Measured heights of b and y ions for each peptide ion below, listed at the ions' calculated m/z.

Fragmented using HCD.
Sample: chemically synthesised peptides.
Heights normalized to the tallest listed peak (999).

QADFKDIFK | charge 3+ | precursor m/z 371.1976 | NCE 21
399.231,999 <y6^2>
522.292,301 <y4>
456.745,286 <y7^2>
294.181,226 <y2>
492.263,172 <y8^2>
147.113,140 <y1>
407.265,119 <y3>
325.697,106 <y5^2>
650.387,94 <y5>
315.130,69 <b3>
483.240,38 <b8^2>
200.103,28 <b2>
797.456,16 <y6>
261.650,14 <y4^2>
204.136,5 <y3^2>
295.650,4 <b5^2>
147.594,3 <y2^2>
462.198,3 <b4>

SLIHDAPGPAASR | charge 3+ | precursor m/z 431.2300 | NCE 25
251.143,999 <y5^2>
791.405,578 <b8>
637.330,576 <b6>
404.225,514 <y4>
501.278,448 <y5>
558.299,438 <y6>
333.188,345 <y3>
328.180,234 <y7^2>
566.293,140 <b5>
546.283,107 <y11^2>
655.352,105 <y7>
396.206,90 <b8^2>
489.741,74 <y10^2>
262.151,68 <y2>
201.123,52 <b2>
841.416,48 <y9>
451.266,47 <b4>
444.732,41 <b9^2>
367.695,40 <b7^2>
175.119,39 <y1>
319.169,28 <b6^2>
726.389,25 <y8>
283.650,22 <b5^2>
480.251,18 <b10^2>
602.825,9 <y12^2>
279.653,8 <y6^2>
363.698,4 <y8^2>
314.207,4 <b3>
734.383,4 <b7>

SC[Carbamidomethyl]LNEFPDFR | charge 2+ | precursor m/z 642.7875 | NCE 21
534.267,999 <y4>
681.336,770 <y5>
924.421,732 <y7>
1037.505,675 <y8>
248.070,659 <b2>
604.240,354 <b5>
361.154,300 <b3>
810.378,297 <y6>
751.308,279 <b6>
322.187,272 <y2>
475.197,152 <b4>
599.271,104 <y9^2>
519.256,96 <y8^2>
963.388,62 <b8>
437.214,49 <y3>
175.119,46 <y1>
1110.456,11 <b9>
848.361,11 <b7>

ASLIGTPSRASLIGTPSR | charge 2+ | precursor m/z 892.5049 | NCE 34
883.500,999 <b9>
175.119,229 <y1>
272.160,130 <b3>
1425.806,127 <b15>
359.204,121 <y3>
621.352,119 <y12^2>
901.510,111 <y9>
517.273,102 <y5>
1609.891,88 <b17>
1267.737,87 <b13>
1154.653,54 <b12>
756.928,52 <y15^2>
700.386,52 <y14^2>
813.470,42 <y16^2>
630.357,40 <y6>
1324.758,40 <b14>
1041.569,39 <b11>
830.473,37 <y8>
385.245,35 <b4>
159.076,34 <b2>
460.251,31 <y4>
1241.696,30 <y12>
743.441,27 <y7>
671.875,25 <y13^2>
262.151,20 <y2>